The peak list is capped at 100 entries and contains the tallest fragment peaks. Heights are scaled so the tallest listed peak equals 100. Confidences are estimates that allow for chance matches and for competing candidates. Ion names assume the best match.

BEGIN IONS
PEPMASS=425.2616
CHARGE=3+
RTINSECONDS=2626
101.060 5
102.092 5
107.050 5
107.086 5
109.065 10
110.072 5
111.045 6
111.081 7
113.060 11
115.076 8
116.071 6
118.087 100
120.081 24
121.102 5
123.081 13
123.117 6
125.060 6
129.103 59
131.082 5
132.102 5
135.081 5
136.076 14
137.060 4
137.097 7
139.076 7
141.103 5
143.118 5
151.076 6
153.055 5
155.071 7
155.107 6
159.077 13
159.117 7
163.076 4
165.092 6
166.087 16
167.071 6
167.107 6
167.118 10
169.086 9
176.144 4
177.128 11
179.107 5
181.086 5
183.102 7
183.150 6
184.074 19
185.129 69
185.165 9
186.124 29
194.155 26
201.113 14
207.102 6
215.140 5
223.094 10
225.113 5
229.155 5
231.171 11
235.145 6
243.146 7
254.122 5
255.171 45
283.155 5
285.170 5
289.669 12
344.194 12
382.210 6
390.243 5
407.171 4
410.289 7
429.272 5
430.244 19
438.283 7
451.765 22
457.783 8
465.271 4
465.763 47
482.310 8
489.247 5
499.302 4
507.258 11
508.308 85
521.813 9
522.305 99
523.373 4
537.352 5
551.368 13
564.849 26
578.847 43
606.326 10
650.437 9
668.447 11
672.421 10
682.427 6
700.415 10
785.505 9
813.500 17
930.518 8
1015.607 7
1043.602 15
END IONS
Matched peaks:
118.09  y1
231.17  y2
668.45  y6
159.08  b2
344.19  b4
507.26  b5
606.33  b6
430.24  b8^2
930.52  b9
465.76  b9^2
1043.60  b10
522.31  b10^2
578.85  b11^2
489.25  b5-H2O
131.08  a2
1015.61  a10
243.15  int. GGK
438.28  int. PRAI
551.37  int. PRAIL
136.08  imm(Y)
Candidate: TGGKYVPRAILV [99%]
Modified residues: none
Chemical formula: C59H100N16O15
Theoretical neutral mass: 1272.7554 Da
Share of listed intensity explained: 34%
Bonds covered: 8 of 11
Protein's organism: Mus musculus
Residues the ladder does not order: T1-G2, G3-K4, P7-R8

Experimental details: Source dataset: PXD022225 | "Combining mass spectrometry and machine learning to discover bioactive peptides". Derived from Mus musculus. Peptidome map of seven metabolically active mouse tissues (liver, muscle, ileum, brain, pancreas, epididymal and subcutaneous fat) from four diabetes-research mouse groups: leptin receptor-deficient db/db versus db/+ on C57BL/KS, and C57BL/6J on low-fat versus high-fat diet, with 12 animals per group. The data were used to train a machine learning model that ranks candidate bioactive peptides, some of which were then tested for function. Conditions of this sample: material: brain; strain: C57BL/KS; genotype: Lepr db/+; health: lean control; time: age 15 weeks. Keep in mind that nobody digested this sample with a protease before measuring it. Tandem mass spectra were obtained by HCD.